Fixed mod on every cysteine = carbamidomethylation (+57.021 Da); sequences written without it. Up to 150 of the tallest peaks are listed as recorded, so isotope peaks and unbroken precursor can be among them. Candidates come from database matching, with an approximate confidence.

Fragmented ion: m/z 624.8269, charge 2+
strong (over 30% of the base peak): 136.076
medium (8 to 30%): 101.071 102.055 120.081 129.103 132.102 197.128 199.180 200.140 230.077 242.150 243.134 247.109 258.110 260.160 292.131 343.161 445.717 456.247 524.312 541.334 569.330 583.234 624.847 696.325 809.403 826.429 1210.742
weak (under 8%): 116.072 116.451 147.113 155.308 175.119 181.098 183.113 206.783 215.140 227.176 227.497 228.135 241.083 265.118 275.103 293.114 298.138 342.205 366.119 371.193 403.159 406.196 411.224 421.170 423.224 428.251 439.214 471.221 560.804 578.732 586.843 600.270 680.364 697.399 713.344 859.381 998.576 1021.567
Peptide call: LLDNIQEYQL
Conf.: very strong, 99%
Runners-up: none
PTMs: none; Theoretical neutral mass: 1247.6398 Da; Precursor mass error: -0.4 ppm; Intensity explained: 70%; Backbone bonds with an ion: 8 of 9; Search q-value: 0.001; Protein match: Cytochrome b-c1 complex subunit 1, mitochondrial (COR1, P07256); Location: 302-311; Taxon: Saccharomyces cerevisiae; Observed mass: 1247.639 Da; Specificity: one end was not made by the enzyme
Ion assignments:
101.071 → imm. Q
102.055 → imm. E
132.102 → y1
136.076 → imm. Y
199.180 → a2
200.140 → NI-CO internal
227.176 → b2
228.135 → NI internal
230.077 → DN internal
242.150 → y2-H2O
243.134 → y2-NH3
258.110 → QE internal
260.160 → y2
265.118 → EY-CO internal
275.103 → EY-H2O internal
292.131 → YQ internal
293.114 → EY internal
342.205 → b3
343.161 → LDN internal
371.193 → IQE internal
403.159 → QEY-H2O internal
406.196 → y3-NH3
421.170 → QEY internal
423.224 → y3
428.251 → a4
439.214 → b4-NH3
456.247 → b4
471.221 → DNIQ internal
541.334 → a5
569.330 → b5
680.364 → b6-NH3
697.399 → b6
809.403 → b7-NH3
826.429 → b7

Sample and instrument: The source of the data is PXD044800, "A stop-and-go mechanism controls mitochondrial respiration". Derived from Saccharomyces cerevisiae. Digestion: trypsin. For these measurements the instrument was Orbitrap Exploris 480.